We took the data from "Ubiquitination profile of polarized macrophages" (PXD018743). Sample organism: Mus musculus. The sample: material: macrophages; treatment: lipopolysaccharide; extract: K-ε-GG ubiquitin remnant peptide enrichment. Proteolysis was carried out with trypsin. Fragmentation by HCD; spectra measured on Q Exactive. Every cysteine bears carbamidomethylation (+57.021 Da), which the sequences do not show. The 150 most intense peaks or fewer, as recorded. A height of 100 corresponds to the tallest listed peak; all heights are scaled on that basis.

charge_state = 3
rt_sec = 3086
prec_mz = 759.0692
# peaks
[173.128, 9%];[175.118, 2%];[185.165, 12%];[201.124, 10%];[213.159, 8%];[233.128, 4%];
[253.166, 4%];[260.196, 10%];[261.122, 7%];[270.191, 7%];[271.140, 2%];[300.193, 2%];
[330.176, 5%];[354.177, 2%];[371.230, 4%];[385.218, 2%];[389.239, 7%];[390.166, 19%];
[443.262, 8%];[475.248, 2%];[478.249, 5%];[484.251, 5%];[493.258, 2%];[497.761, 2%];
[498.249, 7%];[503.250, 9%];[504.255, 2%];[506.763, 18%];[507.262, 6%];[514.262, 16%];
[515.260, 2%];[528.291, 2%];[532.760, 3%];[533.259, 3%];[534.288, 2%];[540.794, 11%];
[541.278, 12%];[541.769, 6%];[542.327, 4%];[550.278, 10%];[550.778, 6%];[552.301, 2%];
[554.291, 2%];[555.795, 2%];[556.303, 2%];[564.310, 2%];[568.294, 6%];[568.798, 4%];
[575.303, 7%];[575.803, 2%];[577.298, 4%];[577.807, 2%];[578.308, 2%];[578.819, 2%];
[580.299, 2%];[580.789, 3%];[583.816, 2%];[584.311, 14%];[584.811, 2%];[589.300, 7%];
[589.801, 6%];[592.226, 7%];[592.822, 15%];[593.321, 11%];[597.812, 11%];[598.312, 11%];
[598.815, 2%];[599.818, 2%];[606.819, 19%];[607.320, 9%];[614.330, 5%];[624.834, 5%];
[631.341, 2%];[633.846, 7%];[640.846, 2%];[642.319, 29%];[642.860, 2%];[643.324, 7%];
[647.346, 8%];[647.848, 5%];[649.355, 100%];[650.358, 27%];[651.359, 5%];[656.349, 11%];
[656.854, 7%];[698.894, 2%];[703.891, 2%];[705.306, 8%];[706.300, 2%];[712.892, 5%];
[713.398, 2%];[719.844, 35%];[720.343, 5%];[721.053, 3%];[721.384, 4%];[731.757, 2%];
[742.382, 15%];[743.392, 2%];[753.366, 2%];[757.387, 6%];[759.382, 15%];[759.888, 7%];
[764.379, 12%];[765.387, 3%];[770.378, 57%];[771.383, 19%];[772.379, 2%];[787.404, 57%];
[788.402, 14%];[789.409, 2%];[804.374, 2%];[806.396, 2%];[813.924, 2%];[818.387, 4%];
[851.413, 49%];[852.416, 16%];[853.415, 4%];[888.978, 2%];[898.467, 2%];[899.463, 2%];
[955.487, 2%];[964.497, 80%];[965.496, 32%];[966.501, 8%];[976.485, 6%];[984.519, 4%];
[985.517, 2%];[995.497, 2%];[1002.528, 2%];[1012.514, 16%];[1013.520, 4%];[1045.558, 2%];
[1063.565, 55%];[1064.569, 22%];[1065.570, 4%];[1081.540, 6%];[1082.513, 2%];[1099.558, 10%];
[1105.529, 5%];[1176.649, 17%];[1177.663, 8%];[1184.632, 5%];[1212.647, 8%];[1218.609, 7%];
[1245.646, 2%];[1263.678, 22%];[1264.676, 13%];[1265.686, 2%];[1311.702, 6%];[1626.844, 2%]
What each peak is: 260.196 (y2 +LK), 389.239 (y3 +E), 552.301 (y4 +Y), 649.355 (y5 +P), 764.379 (y6 +D), 851.413 (y7 +S), 964.497 (y8 +L), 1063.565 (y9 +V), 1176.649 (y10 +L), 1263.678 (y11 +S), 270.191 (b2 +LR), 385.218 (b3 +D), 514.262 (b4 +E), 642.319 (b5 +Q), 770.378 (b6 +Q), 1012.514 (b7 +K(gg)), 506.763 (b7^2), 550.278 (b8^2 +S), 606.819 (b9^2 +L), 1311.702 (b10 +V), 656.349 (b10^2), 712.892 (b11^2 +L), 1626.844 (b13 +SD), 813.924 (b13^2), 371.230 (y3-H2O), 534.288 (y4-H2O), 631.341 (y5-H2O), 1045.558 (y9-H2O), 253.166 (b2-NH3), 995.497 (b7-NH3), 497.761 (b7-H2O^2), 498.249 (b7-NH3^2), 1082.513 (b8-NH3), 541.769 (b8-NH3^2), 597.812 (b9-H2O^2), 647.346 (b10-H2O^2), 703.891 (b11-H2O^2), 742.382 (a6), 984.519 (a7), 173.128 (SL-CO internal), 185.165 (LV-CO internal), 201.124 (SL internal), 213.159 (LV internal), 233.128 (PY-CO internal), 261.122 (PY internal), 300.193 (SLV internal), 330.176 (K(gg)S internal), 390.166 (PYE internal), 443.262 (K(gg)SL internal), 503.250 (PYEL internal), 542.327 (K(gg)SLV internal), 504.255 (PYEL internal isotope), 507.262 (b7^2 isotope), 550.778 (b8^2 isotope), 598.312 (b9-H2O^2 isotope), 598.815 (b9-H2O^2 2nd isotope), 607.320 (b9^2 isotope), 643.324 (b5 isotope), 647.848 (b10-H2O^2 isotope), 650.358 (y5 isotope), 651.359 (y5 2nd isotope), 656.854 (b10^2 isotope), 713.398 (b11^2 isotope), 743.392 (a6 isotope), 765.387 (y6 isotope), 771.383 (b6 isotope), 852.416 (y7 isotope), 853.415 (y7 2nd isotope), 965.496 (y8 isotope), 966.501 (y8 2nd isotope), 985.517 (a7 isotope), 1013.520 (b7 isotope), 1064.569 (y9 isotope), 1065.570 (y9 2nd isotope), 1264.676 (y11 isotope), 1265.686 (y11 2nd isotope)
Putative peptide: LRDEQQK(gg)SLVLSDPYELK
Confidence: high, 99%
Other contenders: none found
Mods: a diglycine remnant of ubiquitin on K7 | Molecular formula: C99H163N27O34 | Calculated mass: 2274.1856 Da | Intensity explained: 69% | Bond coverage: 15 of 17 | Protein match: Interleukin-1 beta (Il1b, P10749) | Protein positions: 127-144 | Observed mass: 2274.186 Da | Stretches of unproven order: L1-R2, L17-K18